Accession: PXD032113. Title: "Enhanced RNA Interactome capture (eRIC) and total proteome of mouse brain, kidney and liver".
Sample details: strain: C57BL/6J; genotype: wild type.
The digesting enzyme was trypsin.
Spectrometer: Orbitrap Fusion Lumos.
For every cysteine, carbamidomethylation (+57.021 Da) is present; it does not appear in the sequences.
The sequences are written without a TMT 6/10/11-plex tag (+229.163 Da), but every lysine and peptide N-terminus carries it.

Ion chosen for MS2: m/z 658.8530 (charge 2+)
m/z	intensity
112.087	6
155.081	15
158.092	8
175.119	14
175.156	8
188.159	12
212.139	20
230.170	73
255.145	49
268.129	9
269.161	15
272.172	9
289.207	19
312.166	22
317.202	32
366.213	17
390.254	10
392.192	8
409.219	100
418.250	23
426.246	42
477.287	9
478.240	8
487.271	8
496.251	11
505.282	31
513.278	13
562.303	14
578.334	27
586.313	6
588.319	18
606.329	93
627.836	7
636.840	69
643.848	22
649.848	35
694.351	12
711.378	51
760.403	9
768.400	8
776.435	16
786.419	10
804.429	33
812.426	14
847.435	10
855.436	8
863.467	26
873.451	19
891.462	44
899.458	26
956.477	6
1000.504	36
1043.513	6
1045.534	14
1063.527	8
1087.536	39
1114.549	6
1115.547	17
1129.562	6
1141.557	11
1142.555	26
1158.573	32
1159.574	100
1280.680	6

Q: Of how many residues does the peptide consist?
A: Residue count: 11.

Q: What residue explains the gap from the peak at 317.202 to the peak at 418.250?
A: The spacing of 101.048 matches threonine (T), whose residue mass is 101.048.

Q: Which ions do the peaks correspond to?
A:
112.087 → imm(R-NH3)
155.081 → internal PG
158.092 → y1-NH3+
175.119 → y1+
230.170 → cleaved tag
255.145 → y2-NH3+
272.172 → y2+
289.207 → a1+
312.166 → y3-NH3+
317.202 → b1+
390.254 → a2+
409.219 → y4-NH3+
418.250 → b2+
426.246 → y4+
477.287 → a3+
487.271 → b3-H2O+
496.251 → y5-NH3+
505.282 → b3+
513.278 → y5+
578.334 → a4+
588.319 → b4-H2O+
606.329 → b4+
649.848 → p-H2O++
694.351 → y7-NH3+
711.378 → y7+
776.435 → a6+
786.419 → b6-H2O+
804.429 → b6+
812.426 → y8+
863.467 → a7+
873.451 → b7-H2O+
891.462 → b7+
899.458 → y9+
1000.504 → y10+
1045.534 → b9+

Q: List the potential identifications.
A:
#1 STSTPTSPGPR [99%]

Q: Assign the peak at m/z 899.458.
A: m/z 899.458 is labelled y9+, which refers to the last 9 residues (STPTSPGPR), charge 1+.

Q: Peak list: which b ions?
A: b1, b2, b3, b4, b6, b7 and b9.

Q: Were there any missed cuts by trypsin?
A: The peptide contains none.